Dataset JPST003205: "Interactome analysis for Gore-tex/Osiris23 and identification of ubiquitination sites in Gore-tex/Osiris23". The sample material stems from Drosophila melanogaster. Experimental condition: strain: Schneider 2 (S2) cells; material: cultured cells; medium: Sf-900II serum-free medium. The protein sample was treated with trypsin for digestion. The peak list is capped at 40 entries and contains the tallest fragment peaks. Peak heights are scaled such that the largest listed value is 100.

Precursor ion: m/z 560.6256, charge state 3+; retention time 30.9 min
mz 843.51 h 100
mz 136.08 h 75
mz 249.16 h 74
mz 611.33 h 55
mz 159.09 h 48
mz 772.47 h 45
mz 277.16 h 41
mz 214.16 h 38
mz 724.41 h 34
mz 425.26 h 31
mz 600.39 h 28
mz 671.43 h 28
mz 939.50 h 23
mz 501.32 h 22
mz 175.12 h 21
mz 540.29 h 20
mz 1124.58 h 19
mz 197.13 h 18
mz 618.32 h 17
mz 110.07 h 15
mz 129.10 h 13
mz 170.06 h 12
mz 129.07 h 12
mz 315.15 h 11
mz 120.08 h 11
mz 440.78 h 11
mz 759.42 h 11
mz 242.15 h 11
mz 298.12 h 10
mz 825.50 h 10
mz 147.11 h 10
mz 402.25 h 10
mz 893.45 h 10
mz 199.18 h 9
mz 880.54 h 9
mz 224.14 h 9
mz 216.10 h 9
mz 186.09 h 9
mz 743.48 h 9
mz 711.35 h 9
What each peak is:
  175.12 y1
  425.26 y3
  540.29 y4
  611.33 y5
  724.41 y6
  939.50 y8
  1124.58 y10
  242.15 b2
  618.32 y11-NH3++
  711.35 y12-NH3++
  224.14 b2-H2O
  214.16 a2
  110.07 immonium H
  159.09 immonium W
Matches:
* QIWQGQSQIADHLR 0.99
Mods: none
Calculated mass: 1678.8540 Da
Precursor error: +0.6 ppm
Backbone bonds with an ion: 8 of 13
Protein: Ergic53, isoform A (ergic53, Q9V3A8)
Taxon: Drosophila melanogaster
Residues the ladder does not order: Q1-I2, W3-Q4, G5-Q6, S7-Q8, H12-L13